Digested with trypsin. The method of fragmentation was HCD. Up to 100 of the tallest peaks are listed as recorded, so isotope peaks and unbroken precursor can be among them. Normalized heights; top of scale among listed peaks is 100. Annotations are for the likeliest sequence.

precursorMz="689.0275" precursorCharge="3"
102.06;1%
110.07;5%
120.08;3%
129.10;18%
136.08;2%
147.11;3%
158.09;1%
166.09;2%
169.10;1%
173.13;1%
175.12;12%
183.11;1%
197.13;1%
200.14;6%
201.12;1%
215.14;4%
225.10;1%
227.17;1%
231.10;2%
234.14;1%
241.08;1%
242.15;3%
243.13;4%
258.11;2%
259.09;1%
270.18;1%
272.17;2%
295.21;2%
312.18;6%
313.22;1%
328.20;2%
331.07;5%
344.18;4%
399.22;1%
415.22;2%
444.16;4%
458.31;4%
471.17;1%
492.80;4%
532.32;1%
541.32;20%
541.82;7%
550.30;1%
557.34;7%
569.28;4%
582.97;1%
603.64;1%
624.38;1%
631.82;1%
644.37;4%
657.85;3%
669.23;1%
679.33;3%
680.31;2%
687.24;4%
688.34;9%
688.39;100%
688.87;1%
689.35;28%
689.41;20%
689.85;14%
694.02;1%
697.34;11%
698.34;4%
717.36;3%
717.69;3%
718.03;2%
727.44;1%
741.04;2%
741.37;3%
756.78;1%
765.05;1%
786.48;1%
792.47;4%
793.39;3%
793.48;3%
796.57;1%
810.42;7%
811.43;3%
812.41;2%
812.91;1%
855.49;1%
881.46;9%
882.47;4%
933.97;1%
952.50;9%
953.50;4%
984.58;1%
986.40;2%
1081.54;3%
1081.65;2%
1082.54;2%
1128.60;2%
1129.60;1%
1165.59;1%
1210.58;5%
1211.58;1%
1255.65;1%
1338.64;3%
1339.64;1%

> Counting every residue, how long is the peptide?
18 amino acid residues.

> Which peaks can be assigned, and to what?
175.12: y1 | 312.18: y2 | 569.28: y4 | 697.34: y5 | 810.42: y6 | 881.46: y7 | 952.50: y8 | 1081.54: y9 | 1210.58: y10 | 1338.64: y11 | 812.41: y14(2+) | 200.14: b2 | 313.22: b3 | 727.44: b7 | 855.49: b8 | 1255.65: b12 | 158.09: y1-NH3 | 679.33: y5-H2O | 680.31: y5-NH3 | 717.36: y12-H2O(2+) | 183.11: b2-NH3 | 295.21: b3-H2O | 415.22: int(LEAT) | 102.06: immonium E | 110.07: immonium H | 698.34: y5 13C | 811.43: y6 13C | 812.91: y14(2+) 13C | 882.47: y7 13C | 953.50: y8 13C | 1082.54: y9 13C | 1211.58: y10 13C | 1339.64: y11 13C

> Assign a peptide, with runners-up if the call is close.
AKLEATLQEEAAIQQEHR (confidence 0.99)

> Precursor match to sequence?
Calculated m/z 689.0273 implies an error of +0.3 ppm.

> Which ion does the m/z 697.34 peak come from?
The signal at m/z 697.34 is annotated y5: the last 5 residues (QQEHR), charge 1+.